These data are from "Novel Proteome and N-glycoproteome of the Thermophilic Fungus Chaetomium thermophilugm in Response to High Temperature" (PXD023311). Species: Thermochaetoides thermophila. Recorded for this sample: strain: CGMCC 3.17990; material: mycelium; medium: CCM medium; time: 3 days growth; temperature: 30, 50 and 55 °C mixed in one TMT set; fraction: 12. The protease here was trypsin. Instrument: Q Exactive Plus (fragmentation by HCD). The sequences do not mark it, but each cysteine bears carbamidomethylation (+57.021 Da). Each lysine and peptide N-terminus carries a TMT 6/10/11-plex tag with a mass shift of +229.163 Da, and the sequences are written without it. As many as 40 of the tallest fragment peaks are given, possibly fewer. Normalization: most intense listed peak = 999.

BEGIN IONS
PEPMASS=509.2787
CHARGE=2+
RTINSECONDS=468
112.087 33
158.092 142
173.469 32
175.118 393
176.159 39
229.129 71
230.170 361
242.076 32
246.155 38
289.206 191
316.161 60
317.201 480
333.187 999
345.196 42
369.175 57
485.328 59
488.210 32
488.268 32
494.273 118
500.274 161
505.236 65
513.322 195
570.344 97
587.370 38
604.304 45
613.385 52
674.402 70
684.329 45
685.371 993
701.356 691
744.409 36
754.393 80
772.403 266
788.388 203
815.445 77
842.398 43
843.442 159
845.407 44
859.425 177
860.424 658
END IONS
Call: SPVGDSAR (confidence 99%)
PTMs: only the fixed ones; Elemental formula: C39[13C]4H73N12[15N]O15; Bond coverage: 7 of 7; Organism: Chaetomium thermophilum; Observed mass: 1016.543 Da
Annotated peaks:
- R-NH3 immonium, 112.087
- y1-NH3, 158.092
- y1, 175.118
- y2-NH3, 229.129
- whole tag, 230.170
- y2, 246.155
- a1, 289.206
- y3-NH3, 316.161
- b1, 317.201
- y3, 333.187
- internal-PVGD, 369.175
- a3, 485.328
- y5-NH3, 488.210
- precursor-H2O²⁺, 500.274
- y5, 505.236
- b3, 513.322
- b4, 570.344
- y6, 604.304
- y7-NH3, 684.329
- b5, 685.371
- y7, 701.356
- a6, 744.409
- b6-H2O, 754.393
- b6, 772.403
- a7, 815.445
- b7, 843.442